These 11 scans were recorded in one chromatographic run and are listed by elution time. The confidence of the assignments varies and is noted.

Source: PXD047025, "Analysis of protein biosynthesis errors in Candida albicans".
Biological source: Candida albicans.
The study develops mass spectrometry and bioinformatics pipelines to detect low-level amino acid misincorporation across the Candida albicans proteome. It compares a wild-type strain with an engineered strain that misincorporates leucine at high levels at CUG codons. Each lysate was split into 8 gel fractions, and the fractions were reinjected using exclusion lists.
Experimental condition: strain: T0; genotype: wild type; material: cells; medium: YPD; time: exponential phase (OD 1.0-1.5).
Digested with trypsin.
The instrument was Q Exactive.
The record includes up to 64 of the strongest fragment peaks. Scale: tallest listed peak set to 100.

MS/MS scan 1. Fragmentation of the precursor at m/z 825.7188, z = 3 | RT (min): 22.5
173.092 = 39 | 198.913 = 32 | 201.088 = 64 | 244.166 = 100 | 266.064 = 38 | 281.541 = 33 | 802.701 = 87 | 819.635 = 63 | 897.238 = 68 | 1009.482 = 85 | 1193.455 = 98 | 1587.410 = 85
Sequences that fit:
* AEEEKQEDVKDTEQDSLEQPK, 60%
Annotation: 244.166: y2; 201.088: b2; 173.092: a2

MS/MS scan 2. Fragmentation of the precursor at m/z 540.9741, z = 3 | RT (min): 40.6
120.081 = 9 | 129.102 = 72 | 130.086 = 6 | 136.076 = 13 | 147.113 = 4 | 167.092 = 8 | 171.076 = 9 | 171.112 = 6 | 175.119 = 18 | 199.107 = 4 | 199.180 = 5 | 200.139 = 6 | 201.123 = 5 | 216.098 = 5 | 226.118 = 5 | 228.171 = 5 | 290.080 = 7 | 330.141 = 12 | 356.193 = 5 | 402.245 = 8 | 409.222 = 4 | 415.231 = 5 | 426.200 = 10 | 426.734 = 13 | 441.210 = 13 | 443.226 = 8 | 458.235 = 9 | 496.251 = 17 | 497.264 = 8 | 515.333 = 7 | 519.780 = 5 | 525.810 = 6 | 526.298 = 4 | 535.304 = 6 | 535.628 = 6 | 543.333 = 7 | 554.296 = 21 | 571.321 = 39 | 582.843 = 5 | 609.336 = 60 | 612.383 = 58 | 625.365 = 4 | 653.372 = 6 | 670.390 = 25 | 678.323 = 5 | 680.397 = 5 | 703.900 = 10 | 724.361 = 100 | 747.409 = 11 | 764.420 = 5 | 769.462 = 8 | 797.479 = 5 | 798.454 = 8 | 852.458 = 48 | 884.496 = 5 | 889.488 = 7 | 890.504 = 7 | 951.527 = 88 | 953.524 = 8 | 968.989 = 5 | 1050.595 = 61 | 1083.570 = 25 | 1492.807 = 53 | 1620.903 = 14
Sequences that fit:
* KSGANIVVKDLSSFR, 99%
Annotation: 175.119: y1; 409.222: y3; 496.251: y4; 609.336: y5; 724.361: y6; 852.458: y7; 426.734: y7++; 951.527: y8; 1050.595: y9; 1492.807: y14; 458.235: b5; 571.321: b6; 670.390: b7; 769.462: b8; 199.107: b2-NH3; 441.210: b5-NH3; 554.296: b6-NH3; 535.304: precursor-NH3+++; 1620.903: precursor; 201.123: internal LS; 216.098: internal SGA; 228.171: internal VK; 330.141: internal SGAN; 356.193: internal GANI; 120.081: immonium F

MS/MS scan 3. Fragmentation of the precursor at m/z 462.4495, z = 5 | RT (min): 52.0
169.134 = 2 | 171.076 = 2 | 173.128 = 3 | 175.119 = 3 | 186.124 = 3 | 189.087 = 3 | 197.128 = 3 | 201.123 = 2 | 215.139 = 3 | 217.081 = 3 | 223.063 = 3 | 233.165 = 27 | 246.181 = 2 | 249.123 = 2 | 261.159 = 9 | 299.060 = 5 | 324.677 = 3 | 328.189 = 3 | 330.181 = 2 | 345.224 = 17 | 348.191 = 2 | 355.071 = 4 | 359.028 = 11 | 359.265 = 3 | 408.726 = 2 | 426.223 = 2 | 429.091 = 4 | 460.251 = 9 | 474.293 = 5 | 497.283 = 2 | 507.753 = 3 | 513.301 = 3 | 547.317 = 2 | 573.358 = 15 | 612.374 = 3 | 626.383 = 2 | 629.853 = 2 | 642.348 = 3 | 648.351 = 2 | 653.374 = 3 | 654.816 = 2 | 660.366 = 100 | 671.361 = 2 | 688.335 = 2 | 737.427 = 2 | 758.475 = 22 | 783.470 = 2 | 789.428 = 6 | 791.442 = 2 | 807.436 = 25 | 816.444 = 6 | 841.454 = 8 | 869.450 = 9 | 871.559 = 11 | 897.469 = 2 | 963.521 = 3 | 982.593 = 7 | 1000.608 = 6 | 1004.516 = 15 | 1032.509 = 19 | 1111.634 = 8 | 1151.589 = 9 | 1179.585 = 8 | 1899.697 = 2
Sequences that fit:
* TDKDGRPVYFEELGKVDLVK, 99%
Annotation: 246.181: y2; 359.265: y3; 474.293: y4; 573.358: y5; 758.475: y7; 871.559: y8; 1000.608: y9; 217.081: b2; 869.450: b8; 1032.509: b9; 1179.585: b10; 654.816: b11++; 982.593: y9-H2O; 1111.634: y10-H2O; 629.853: y11-H2O++; 426.223: b8-H2O++; 507.753: b9-H2O++; 189.087: a2; 841.454: a8; 1004.516: a9; 1151.589: a10

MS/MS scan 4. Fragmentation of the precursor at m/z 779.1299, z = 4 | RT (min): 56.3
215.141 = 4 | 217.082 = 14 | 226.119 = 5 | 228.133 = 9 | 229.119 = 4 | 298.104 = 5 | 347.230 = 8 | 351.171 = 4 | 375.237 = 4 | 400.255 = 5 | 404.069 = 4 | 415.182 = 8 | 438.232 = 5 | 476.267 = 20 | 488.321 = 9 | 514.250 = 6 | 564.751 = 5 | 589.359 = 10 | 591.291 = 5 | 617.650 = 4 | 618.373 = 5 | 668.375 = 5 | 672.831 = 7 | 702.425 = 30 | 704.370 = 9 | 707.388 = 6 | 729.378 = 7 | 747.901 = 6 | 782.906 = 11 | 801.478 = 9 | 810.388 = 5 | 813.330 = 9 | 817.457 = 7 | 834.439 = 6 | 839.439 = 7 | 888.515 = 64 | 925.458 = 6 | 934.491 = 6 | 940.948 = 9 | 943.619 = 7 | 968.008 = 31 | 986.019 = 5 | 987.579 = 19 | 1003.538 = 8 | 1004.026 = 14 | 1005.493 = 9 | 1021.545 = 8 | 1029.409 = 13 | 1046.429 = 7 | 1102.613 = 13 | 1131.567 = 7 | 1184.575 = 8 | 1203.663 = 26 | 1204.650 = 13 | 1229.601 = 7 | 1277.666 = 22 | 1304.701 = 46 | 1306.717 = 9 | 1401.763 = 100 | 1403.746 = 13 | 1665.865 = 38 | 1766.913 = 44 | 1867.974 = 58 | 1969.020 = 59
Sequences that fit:
* EGEEKEETNVTTTTNDNYDKIILESIK, 90%
Annotation: 347.230: y3; 476.267: y4; 589.359: y5; 943.619: y8; 668.375: y11++; 782.906: y13++; 1665.865: y14; 1766.913: y15; 1867.974: y16; 934.491: y16++; 1969.020: y17; 1046.429: b9; 298.104: b3-H2O; 813.330: b7-H2O; 1029.409: b9-NH3

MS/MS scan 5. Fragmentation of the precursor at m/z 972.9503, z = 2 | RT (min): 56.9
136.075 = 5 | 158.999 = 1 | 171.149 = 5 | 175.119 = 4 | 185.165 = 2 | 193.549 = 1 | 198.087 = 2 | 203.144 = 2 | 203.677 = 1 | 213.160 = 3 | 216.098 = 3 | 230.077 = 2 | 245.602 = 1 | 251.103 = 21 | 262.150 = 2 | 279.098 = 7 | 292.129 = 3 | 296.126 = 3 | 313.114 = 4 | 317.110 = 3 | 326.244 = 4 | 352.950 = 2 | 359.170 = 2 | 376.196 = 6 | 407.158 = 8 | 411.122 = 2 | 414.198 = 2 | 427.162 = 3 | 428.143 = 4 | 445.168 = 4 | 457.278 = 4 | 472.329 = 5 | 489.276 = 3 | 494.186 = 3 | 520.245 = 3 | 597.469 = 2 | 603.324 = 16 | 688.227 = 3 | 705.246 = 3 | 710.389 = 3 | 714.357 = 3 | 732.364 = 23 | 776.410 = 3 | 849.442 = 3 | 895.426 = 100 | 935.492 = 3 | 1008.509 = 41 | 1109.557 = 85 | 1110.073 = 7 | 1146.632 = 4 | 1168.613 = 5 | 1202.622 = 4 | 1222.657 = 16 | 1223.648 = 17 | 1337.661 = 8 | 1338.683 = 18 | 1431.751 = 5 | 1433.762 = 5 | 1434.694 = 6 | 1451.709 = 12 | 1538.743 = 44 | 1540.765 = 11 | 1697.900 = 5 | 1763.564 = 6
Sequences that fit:
* DYQSNDLTIYENINSR, 99%
Annotation: 175.119: y1; 262.150: y2; 376.196: y3; 489.276: y4; 603.324: y5; 732.364: y6; 895.426: y7; 1008.509: y8; 1109.557: y9; 1222.657: y10; 1337.661: y11; 1451.709: y12; 1538.743: y13; 279.098: b2; 407.158: b3; 494.186: b4; 359.170: y3-NH3; 714.357: y6-H2O; 1434.694: y12-NH3; 705.246: b6-H2O; 251.103: a2; 198.087: internal QS-H2O; 216.098: internal QS; 230.077: internal ND; 292.129: internal YQ; 317.110: internal SND; 445.168: internal QSND; 136.075: immonium Y

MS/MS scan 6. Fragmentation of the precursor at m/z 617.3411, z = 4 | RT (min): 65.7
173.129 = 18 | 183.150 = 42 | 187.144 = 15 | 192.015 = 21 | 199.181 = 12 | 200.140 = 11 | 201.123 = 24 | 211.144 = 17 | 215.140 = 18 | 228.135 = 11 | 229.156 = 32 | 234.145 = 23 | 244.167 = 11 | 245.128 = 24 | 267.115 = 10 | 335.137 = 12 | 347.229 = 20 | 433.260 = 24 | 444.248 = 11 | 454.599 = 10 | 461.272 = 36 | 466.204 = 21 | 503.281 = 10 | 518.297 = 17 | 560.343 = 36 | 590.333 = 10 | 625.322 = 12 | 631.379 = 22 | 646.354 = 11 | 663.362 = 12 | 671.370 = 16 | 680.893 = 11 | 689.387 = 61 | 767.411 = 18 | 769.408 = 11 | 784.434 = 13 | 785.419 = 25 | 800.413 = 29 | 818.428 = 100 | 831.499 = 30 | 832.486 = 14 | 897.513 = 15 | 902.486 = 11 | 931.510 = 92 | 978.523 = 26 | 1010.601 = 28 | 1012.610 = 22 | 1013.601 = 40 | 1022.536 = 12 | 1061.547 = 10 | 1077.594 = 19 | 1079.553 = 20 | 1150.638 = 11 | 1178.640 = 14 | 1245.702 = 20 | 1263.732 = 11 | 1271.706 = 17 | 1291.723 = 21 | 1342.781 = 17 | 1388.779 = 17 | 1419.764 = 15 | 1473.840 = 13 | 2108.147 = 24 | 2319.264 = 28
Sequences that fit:
* FPITGFRKPYQTVLEEVNLSK, 99%
Annotation: 234.145: y2; 347.229: y3; 461.272: y4; 560.343: y5; 689.387: y6; 818.428: y7; 931.510: y8; 902.486: y15++; 2319.264: y20; 245.128: b2; 663.362: b6; 444.248: y4-NH3; 671.370: y6-H2O; 800.413: y7-H2O; 1419.764: b12-NH3

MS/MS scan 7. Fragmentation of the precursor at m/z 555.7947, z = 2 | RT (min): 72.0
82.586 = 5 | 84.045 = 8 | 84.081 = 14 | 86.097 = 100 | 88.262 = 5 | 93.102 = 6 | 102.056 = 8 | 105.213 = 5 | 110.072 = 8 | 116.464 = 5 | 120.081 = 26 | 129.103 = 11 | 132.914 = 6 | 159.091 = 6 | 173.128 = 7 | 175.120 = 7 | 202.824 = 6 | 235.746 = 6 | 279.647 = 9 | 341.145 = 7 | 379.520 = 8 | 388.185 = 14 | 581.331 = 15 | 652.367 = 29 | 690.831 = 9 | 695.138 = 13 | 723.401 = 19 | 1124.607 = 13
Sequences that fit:
* (pyro)-QYLAASFSLK, 90%
Annotation: 581.331: y5; 652.367: y6; 723.401: y7; 388.185: b3; 129.103: y1-H2O; 84.045: a1; 84.081: immonium K-NH3; 86.097: immonium L/I; 120.081: immonium F

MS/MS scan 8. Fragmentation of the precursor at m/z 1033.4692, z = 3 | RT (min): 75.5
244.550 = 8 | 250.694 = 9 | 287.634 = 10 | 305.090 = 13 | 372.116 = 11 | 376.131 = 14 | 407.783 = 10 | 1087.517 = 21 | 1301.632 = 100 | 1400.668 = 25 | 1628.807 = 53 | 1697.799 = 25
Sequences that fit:
* SC(cam)GAFTGETC(cam)ASQILDVGASWTLTGHSER, 60%
Annotation: 1301.632: y12; 1400.668: y13; 1628.807: y15; 305.090: b3; 376.131: b4

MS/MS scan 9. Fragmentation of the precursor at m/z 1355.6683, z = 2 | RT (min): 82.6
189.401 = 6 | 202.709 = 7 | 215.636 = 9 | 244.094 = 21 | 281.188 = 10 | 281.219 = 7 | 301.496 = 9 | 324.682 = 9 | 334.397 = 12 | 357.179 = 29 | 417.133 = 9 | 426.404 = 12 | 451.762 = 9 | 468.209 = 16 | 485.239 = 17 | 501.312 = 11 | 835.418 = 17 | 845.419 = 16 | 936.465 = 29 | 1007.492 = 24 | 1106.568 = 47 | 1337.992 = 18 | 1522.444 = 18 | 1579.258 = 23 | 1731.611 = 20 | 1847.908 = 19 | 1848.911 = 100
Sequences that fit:
* QIDQIYTPWSSWVVATSSDSLQAK, 90%
Annotation: 835.418: y8; 936.465: y9; 1007.492: y10; 1106.568: y11; 1848.911: y17; 357.179: b3; 485.239: b4; 468.209: b4-NH3; 244.094: internal DQ

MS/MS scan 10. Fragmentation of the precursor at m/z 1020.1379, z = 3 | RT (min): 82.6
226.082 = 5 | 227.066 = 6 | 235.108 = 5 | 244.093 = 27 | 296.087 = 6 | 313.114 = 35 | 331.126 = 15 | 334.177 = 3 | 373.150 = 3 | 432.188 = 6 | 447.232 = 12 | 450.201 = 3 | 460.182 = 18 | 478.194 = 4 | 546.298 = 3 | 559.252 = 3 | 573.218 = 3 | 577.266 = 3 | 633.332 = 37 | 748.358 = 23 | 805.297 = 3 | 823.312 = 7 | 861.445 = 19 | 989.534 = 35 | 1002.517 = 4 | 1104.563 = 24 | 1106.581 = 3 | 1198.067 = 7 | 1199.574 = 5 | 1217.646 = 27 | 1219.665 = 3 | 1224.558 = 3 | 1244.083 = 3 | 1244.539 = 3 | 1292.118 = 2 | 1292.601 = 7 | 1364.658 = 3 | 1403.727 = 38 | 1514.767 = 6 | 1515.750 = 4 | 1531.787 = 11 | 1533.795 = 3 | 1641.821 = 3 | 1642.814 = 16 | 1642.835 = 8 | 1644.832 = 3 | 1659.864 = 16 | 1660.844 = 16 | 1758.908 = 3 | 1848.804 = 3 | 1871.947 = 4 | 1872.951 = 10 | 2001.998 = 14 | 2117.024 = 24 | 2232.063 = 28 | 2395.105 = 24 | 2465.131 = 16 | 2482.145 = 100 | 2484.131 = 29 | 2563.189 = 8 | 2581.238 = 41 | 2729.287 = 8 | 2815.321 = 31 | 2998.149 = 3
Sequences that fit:
* DQSFVSYDDENVQQWLDKLDSVSNAR, 99%
Annotation: 447.232: y4; 546.298: y5; 633.332: y6; 748.358: y7; 861.445: y8; 989.534: y9; 1104.563: y10; 1217.646: y11; 1403.727: y12; 1531.787: y13; 1659.864: y14; 1758.908: y15; 1872.951: y16; 2001.998: y17; 2117.024: y18; 2232.063: y19; 2395.105: y20; 1198.067: y20++; 2482.145: y21; 2581.238: y22; 1364.658: y23++; 2815.321: y24; 244.093: b2; 331.126: b3; 478.194: b4; 577.266: b5; 1514.767: y13-NH3; 1641.821: y14-H2O; 1642.814: y14-NH3; 2465.131: y21-NH3; 2563.189: y22-H2O; 226.082: b2-H2O; 227.066: b2-NH3; 313.114: b3-H2O; 460.182: b4-H2O; 559.252: b5-H2O; 450.201: a4; 235.108: internal SF; 334.177: internal SFV

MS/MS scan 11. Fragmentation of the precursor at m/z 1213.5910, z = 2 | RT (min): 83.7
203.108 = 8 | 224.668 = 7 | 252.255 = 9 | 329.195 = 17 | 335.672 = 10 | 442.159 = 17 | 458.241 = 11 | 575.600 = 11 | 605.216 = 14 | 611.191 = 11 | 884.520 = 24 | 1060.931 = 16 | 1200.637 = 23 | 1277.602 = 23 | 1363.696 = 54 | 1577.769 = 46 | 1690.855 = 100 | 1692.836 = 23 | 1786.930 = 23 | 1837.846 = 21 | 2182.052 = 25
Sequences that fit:
* ESQDYIIDVYNSDLSILEGPR, 90%
Annotation: 329.195: y3; 458.241: y4; 884.520: y8; 1200.637: y11; 1363.696: y12; 1577.769: y14; 1690.855: y15; 1786.930: y16-NH3; 442.159: b4-H2O; 605.216: b5-H2O; 1837.846: b16-H2O